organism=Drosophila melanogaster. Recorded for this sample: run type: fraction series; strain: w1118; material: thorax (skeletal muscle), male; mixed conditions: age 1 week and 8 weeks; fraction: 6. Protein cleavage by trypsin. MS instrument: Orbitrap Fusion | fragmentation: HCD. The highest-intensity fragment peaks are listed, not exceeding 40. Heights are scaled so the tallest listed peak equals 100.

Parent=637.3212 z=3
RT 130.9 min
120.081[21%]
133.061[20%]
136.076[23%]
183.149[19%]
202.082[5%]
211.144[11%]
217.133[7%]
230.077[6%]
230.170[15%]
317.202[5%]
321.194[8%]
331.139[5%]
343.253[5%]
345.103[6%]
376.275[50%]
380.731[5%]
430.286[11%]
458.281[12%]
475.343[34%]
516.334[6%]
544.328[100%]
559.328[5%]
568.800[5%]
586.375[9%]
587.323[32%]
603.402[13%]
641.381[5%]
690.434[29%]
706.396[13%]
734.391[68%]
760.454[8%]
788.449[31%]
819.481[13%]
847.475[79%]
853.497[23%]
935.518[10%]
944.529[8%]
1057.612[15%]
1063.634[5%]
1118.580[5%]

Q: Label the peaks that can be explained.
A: 133.061 -> y1; 317.202 -> b1; 430.286 -> b2; 544.328 -> b3; 641.381 -> b4; 788.449 -> b5; 935.518 -> b6; 1118.580 -> b8-H2O; 516.334 -> a3; 760.454 -> a5; 345.103 -> int. NDD; 120.081 -> imm. F; 230.170 -> cleaved tag

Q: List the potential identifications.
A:
1. (+229.16)-SLNPFFNSLLNDDAN, secure, 99%
Another precursor seems to contribute: (+229.16)-LDEFLPIYSQVK(+229.16) (3+, m/z 637.37): 376.275 -> y1; 458.281 -> b2; 475.343 -> y2; 587.323 -> b3; 603.402 -> y3; 690.434 -> y4; 734.391 -> b4; 847.475 -> b5; 853.497 -> y5; 944.529 -> b6; 1057.612 -> b7; 1063.634 -> y7